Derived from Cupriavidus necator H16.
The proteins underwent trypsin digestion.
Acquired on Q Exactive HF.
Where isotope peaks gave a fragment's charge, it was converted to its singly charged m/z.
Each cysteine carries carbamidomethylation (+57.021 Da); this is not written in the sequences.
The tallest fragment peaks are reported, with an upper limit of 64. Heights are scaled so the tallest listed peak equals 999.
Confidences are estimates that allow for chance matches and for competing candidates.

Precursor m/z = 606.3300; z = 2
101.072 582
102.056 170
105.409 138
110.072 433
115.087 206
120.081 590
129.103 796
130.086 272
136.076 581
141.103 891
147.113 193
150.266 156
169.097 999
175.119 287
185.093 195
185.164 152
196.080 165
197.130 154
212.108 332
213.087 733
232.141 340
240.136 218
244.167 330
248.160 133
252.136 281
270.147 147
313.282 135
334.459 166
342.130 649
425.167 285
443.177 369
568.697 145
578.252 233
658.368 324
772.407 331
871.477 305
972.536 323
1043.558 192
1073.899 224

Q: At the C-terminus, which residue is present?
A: R = arginine.

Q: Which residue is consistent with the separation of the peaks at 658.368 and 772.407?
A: Gap of 114.039 observed, consistent with residue mass 114.043 for asparagine (N).

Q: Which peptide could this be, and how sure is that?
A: APATVNPSLWR (secure)

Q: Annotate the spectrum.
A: {"169.10": "b2", "141.10": "a2", "772.41": "y6", "658.37": "y5", "972.54": "y8", "871.48": "y7", "175.12": "y1", "252.14": "int(PAT-18)", "240.14": "b3", "1043.56": "y9", "270.15": "int(PAT)"}

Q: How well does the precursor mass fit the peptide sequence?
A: The calculated m/z is 606.3302, so the error is -0.3 ppm.